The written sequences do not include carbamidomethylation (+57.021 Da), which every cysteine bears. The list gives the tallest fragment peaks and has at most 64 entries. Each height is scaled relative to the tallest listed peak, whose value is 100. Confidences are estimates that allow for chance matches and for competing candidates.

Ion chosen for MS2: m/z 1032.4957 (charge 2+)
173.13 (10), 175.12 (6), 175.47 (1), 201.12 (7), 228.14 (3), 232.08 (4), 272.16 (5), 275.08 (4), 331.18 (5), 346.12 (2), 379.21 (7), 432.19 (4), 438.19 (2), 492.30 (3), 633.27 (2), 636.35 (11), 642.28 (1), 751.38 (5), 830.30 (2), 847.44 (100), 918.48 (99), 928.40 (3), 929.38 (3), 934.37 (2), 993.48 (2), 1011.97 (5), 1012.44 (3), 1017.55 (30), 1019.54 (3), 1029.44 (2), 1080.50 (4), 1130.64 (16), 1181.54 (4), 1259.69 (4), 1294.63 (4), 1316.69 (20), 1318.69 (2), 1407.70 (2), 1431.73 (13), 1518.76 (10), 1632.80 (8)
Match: TVACNSN(+0.98)GELVAPNGSIGFR (0.99)
Molecular formula: C86H138N26O31S; Calculated monoisotopic mass: 2062.9742 Da; Bond coverage: 15 of 19; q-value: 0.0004; Protein: nitrate reductase (quinone) (HWQ14_14855, A0A7H8UGL1); Protein positions: 375-394; Species: Enterobacter cloacae; Measured neutral mass: 2062.977 Da; Residues whose order the peaks leave open: T1-V2, P13-N14, G15-S16, G18-F19
Ions assigned:
mz,ion
173.13,a2
175.12,y1
201.12,b2
232.08,AC internal
272.16,b3
275.08,CN internal
346.12,ACN internal
379.21,y3
432.19,b4
492.30,y4
633.27,b6
636.35,y6
751.38,y15-NH3++
847.44,y8
918.48,y9
934.37,b9
1017.55,y10
1029.44,b10-H2O
1130.64,y11
1259.69,y12
1316.69,y13
1431.73,y14
1518.76,y15
1632.80,y16

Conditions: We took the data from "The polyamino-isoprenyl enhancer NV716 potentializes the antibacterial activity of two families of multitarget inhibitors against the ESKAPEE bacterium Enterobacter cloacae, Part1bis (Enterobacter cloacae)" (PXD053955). The specimen is from Enterobacter cloacae. Sample conditions: strain: ATCC 23355; material: cell lysate; extract: streptavidin enrichment of click-labelled proteins. Proteins were digested with trypsin. Mass spectrometer used: Q Exactive Plus. Fragments with a clear isotope pattern were recalculated as singly charged ions.